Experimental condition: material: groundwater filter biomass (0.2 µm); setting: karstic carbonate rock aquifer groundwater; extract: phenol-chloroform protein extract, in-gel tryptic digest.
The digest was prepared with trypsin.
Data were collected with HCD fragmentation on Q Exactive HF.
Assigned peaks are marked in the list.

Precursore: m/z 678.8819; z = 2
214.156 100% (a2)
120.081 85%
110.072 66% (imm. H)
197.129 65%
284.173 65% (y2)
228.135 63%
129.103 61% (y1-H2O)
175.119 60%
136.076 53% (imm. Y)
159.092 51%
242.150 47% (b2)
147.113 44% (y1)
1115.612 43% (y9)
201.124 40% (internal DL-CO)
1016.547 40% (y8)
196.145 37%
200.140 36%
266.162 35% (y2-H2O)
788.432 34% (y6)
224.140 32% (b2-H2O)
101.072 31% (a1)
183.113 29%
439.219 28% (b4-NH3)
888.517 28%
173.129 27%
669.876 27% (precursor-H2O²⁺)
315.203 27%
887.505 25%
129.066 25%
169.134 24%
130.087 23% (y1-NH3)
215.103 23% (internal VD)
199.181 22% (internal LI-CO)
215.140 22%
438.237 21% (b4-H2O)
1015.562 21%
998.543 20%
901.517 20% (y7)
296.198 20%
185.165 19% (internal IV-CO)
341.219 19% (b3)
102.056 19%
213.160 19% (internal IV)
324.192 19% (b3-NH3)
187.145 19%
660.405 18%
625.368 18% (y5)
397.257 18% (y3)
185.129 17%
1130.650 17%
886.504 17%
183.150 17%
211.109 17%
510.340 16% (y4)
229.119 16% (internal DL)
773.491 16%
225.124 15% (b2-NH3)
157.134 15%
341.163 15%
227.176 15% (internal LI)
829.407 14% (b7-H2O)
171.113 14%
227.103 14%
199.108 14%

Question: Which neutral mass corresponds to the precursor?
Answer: In daltons, 1355.749, from (m/z − 1.00728) × 2.

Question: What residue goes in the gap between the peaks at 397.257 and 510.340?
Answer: The step is 113.083; leucine or isoleucine (L/I) has residue mass 113.084 and matches it.

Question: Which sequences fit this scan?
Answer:
1) QIVDLYDLIHK (99%)